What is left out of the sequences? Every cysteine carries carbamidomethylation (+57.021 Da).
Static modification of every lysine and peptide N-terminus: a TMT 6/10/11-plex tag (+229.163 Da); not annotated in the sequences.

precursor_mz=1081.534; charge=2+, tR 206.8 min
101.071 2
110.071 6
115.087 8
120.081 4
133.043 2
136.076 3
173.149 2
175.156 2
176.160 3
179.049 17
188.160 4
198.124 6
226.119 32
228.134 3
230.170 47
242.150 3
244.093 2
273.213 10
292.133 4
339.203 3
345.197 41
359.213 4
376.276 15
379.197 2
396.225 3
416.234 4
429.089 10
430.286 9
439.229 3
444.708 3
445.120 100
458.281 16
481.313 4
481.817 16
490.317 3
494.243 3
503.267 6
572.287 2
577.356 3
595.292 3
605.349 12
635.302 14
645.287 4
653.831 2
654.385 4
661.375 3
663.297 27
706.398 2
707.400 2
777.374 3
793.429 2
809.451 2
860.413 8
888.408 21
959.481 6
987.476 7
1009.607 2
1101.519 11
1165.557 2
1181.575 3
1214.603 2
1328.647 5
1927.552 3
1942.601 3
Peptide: EGSCPQVNINFPQLGLC
How sure: 99%
PTMs: only the fixed ones
Elemental formula: C90[13C]4H149N24[15N]O29S2
Calculated monoisotopic mass: 2161.0499 Da
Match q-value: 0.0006
Protein match: WAP four-disulfide core domain protein 2 (WFDC2, Q14508)
Location: 77-93
Termini: one end was not made by the enzyme
Order not fixed by the main ion series: P5-Q6, F11-G15
Identified fragments:
101.071	imm Q
120.081	imm F
133.043	imm C(cam)
179.049	y1+
230.170	whole tag
292.133	y2+
339.203	PQL internal
359.213	b1+
396.225	PQLG internal
416.234	b2+
439.229	PQVN internal
503.267	b3+
635.302	a4+
645.287	b4-H2O+
663.297	b4+
860.413	a6+
888.408	b6+
959.481	a7+
987.476	b7+
1101.519	b8+
1214.603	b9+
1328.647	b10+

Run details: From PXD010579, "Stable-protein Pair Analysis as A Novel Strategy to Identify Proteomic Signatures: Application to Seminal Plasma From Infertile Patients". Sample source (organism): Homo sapiens. The study sought seminal plasma proteome signatures of infertile men grouped by semen parameters (normozoospermic, asthenozoospermic, oligozoospermic, azoospermic; 4 each). It used TMT 10-plex quantification in two multiplex pools, each with 8 patient samples plus a pooled internal control, and analysed stable-protein pairs. The single deposited run is one multiplexed pool mixing several patient groups. Recorded for this sample: material: seminal plasma. Proteins were cut into peptides with trypsin. Instrument: LTQ Orbitrap Velos; fragmentation: HCD.